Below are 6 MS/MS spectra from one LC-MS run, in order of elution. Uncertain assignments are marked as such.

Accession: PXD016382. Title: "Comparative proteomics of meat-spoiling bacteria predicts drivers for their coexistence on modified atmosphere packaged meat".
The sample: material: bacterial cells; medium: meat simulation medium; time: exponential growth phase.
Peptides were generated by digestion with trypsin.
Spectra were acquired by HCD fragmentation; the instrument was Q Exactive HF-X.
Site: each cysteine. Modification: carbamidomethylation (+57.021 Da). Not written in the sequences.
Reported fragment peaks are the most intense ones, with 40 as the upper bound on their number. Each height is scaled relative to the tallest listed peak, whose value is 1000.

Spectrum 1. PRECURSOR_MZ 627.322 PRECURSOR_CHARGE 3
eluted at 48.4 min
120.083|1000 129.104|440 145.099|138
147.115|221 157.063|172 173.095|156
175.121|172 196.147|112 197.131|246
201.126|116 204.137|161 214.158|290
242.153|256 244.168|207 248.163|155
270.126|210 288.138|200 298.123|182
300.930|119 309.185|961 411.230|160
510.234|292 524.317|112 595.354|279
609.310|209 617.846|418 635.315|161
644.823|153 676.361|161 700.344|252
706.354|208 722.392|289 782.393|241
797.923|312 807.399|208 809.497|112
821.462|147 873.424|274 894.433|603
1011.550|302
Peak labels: y1 147.115 | y5 635.315 | y6 706.354 | y7 807.399 | y8 894.433 | b8 873.424 | y1-H2O 129.104
Likeliest peptide: MKANELN(deam)ALSTAEMVEK - 40% or MKAN(deam)ELNALSTAEMVEK - 40% or MKANELNALSTAEMVEK selected as M+1 - 5%
From protein: Large ribosomal subunit protein uL29 (rpmC, A0AAW9K7R5)

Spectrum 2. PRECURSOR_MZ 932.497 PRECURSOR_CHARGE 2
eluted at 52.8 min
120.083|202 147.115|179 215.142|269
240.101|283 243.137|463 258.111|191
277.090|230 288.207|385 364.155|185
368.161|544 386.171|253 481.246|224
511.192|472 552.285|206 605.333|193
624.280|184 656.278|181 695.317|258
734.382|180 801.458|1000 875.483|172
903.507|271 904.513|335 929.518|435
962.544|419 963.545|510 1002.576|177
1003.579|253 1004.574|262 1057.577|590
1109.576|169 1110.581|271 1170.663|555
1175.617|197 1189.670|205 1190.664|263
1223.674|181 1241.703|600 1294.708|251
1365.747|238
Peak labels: y1 147.115 | y8 962.544 | y9 1109.576 | b2 258.111 | b3 386.171 | b2-H2O 240.101 | b3-H2O 368.161 | b4-H2O 481.246 | b5-H2O 552.285 | y8 M+1 963.545 | y9 M+1 1110.581
Likeliest peptide: EQQLAAIM(ox)PLYQNLSK selected as M+1 - 75%

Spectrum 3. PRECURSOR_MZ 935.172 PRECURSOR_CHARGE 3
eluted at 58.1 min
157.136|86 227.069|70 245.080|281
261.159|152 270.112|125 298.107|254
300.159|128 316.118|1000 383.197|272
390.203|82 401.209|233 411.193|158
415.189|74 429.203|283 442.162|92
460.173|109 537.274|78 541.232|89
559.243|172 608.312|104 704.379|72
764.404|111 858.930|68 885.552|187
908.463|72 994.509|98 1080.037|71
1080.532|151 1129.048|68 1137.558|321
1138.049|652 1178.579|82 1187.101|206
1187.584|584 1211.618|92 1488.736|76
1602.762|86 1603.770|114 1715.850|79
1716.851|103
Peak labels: y9 885.552 | y13^2 704.379 | b3 300.159 | y20-NH3^2 1080.037 | y22-NH3^2 1187.101 | y20-NH3^2 M+1 1080.532
Likeliest peptide: LGEIITPHGTFQTPM(ox)FMPVGTLATVK selected as M+1 - 10% or LGEIITPHGTFQTPMFM(ox)PVGTLATVK selected as M+1 - 10%
The fragments leave the site open.

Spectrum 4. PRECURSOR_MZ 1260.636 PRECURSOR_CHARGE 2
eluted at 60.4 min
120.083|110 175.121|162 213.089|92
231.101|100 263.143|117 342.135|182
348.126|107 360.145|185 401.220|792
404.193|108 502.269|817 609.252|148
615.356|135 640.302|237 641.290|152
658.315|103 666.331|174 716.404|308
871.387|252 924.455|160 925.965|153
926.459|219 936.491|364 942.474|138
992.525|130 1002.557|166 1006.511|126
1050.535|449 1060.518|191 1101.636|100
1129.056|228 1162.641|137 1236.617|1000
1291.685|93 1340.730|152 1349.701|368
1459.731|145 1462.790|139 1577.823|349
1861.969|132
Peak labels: y1 175.121 | y3 401.220 | y4 502.269 | y5 615.356 | y6 716.404 | y8 936.491 | y9 1050.535 | y10 1236.617 | y11 1349.701 | y12 1462.790 | y13 1577.823 | y16 1861.969 | b2 231.101 | b3 360.145 | b6 658.315 | b9 942.474 | b2-H2O 213.089 | b3-H2O 342.135 | b6-H2O 640.302 | b6-NH3 641.290 | b9-H2O 924.455
Likeliest peptide: ETELNAGNIDLIWNGYTITPER selected as M+1 - 98%
PTMs: none

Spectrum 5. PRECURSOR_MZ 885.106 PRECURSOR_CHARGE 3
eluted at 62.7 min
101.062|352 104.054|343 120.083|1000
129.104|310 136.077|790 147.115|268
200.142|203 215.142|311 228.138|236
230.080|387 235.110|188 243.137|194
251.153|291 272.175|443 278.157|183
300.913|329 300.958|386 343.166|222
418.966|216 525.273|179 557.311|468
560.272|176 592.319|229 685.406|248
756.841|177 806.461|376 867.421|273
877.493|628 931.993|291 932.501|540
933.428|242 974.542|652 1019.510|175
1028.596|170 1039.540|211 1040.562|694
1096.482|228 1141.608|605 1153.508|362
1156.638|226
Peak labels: y1 147.115 | y2 278.157 | y5 592.319 | y7 806.461 | y8 877.493 | y9 1040.562 | y10 1141.608 | b2 251.153 | b7 933.428 | b8 1096.482 | b9 1153.508 | y1-H2O 129.104 | internal NL-CO 200.142 | internal LT 215.142 | internal NL 228.138 | internal YA 235.110 | Imm-M 104.054 | Imm-F 120.083 | Imm-Y 136.077
Likeliest peptide: LHYQFDEYGMNLTYATLNSIMK selected as M+1 - 85% or LHYQFDEYGMN(deam)LTYATLNSIMK - 5%
A deamidated peptide is hard to tell from a heavier isotope of the unmodified one.
PTMs: none; From protein: Deoxyguanosinetriphosphate triphosphohydrolase (RAK27_15375, A0AAW9K611)

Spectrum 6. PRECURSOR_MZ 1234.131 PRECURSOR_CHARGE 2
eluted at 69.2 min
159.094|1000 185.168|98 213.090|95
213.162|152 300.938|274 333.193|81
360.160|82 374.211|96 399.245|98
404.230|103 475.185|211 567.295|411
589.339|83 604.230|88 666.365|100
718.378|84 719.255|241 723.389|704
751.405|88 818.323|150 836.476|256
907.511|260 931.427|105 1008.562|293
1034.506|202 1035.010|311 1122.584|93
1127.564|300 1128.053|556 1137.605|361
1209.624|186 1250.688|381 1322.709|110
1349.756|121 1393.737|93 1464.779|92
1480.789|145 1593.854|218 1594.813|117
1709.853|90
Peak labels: y3 404.230 | y4 567.295 | y5 666.365 | y6 723.389 | y7 836.476 | y8 907.511 | y9 1008.562 | y10 1137.605 | y11 1250.688 | y12 1349.756 | y13 1464.779 | y18^2 1034.506 | b2 213.162 | b3 399.245 | a2 185.168 | internal PD 213.090 | internal PDF 360.160 | internal PDFD 475.185 | internal PDFDE 604.230 | Imm-W 159.094 | y18^2 M+1 1035.010
Likeliest peptide: VLWPDFDEDVLETAIGVYQTR selected as M+1 - 99%
PTMs: none; From protein: Isoprenyl transferase (RAK27_05665, A0AAW9K326)